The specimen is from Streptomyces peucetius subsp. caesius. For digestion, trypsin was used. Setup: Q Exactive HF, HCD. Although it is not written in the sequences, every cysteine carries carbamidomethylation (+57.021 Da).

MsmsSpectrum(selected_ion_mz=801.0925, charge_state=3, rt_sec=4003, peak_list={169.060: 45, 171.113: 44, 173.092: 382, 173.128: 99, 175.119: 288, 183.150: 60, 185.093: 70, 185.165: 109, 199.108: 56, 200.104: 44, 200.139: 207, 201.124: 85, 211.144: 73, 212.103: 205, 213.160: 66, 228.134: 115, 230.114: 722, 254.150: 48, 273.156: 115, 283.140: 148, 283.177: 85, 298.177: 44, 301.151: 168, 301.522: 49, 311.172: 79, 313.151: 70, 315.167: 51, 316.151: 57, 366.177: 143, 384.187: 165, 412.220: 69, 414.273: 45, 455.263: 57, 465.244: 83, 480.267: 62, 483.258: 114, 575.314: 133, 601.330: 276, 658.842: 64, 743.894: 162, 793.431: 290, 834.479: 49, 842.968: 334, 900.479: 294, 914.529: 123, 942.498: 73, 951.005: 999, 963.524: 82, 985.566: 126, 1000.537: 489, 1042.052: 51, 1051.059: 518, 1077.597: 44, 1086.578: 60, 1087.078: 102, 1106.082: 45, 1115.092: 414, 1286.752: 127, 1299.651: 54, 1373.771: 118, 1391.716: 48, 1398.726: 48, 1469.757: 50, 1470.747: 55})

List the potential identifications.
TAGATVTDVVAVDLERVESAIER, probability 0.99

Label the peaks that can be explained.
{"VA internal": 171.113, "b2": 173.092, "TV-CO internal": 173.128, "y1": 175.119, "AGA internal": 200.104, "TV internal": 201.124, "b3-H2O": 212.103, "b3": 230.114, "a4": 273.156, "b4-H2O": 283.140, "b4": 301.151, "VTD internal": 316.151, "b5-H2O": 384.187, "y8++": 480.267, "b6-H2O": 483.258, "y5": 575.314, "y10++": 601.330, "y11++": 658.842, "y13++": 743.894, "y14++": 793.431, "y15++": 842.968, "y16++": 900.479, "y8-NH3": 942.498, "y17++": 951.005, "y18++": 1000.537, "y19-H2O++": 1042.052, "y19++": 1051.059, "y20++": 1086.578, "y20++ 13C": 1087.078, "y21-H2O++": 1106.082, "y21++": 1115.092, "y11-NH3": 1299.651, "y12-NH3": 1398.726, "y13-NH3": 1469.757, "y13-NH3 13C": 1470.747}